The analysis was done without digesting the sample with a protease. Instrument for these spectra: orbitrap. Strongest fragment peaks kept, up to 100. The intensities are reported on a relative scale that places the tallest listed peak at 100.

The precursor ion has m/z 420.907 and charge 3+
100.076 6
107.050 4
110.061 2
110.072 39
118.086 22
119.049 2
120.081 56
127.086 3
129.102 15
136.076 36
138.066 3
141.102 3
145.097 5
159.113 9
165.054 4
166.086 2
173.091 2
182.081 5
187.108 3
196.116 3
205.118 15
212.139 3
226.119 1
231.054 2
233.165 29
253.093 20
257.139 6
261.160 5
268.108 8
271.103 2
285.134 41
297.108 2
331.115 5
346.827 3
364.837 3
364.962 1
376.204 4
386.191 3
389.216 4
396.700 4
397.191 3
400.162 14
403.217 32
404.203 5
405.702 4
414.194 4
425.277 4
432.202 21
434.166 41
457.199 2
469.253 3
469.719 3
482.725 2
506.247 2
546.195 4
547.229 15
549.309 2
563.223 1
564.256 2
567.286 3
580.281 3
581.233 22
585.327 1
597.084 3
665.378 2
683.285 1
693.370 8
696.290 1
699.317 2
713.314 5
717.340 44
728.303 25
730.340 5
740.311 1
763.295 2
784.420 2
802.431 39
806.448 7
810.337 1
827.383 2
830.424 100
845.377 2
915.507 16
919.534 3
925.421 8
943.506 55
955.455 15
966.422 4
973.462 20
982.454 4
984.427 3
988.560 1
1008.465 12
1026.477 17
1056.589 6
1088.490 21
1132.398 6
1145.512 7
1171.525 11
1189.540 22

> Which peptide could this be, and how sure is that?
HPRDPNLLLSV
Certainty: 0.99

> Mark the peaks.
100.076: y1-18, 110.072: Imm-H, 118.086: y1, 187.108: y2-18, 196.116: b3^2, 205.118: y2, 506.247: b4, 580.281: int. PRDPN, 693.370: int. PRDPNL, 717.340: b6, 802.431: a7, 830.424: b7, 943.506: b8, 1056.589: b9

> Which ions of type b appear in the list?
b3, b4, b6, b7, b8 and b9.

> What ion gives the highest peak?
m/z 830.424 is due to b7, that is, the first 7 residues (HPRDPNL), charge 1+.

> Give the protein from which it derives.
Polycomb protein EED (EED, O75530), residues 199 to 209.

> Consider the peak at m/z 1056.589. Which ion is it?
Peak at m/z 1056.589, assigned b9: the first 9 residues (HPRDPNLLL), charge 1+.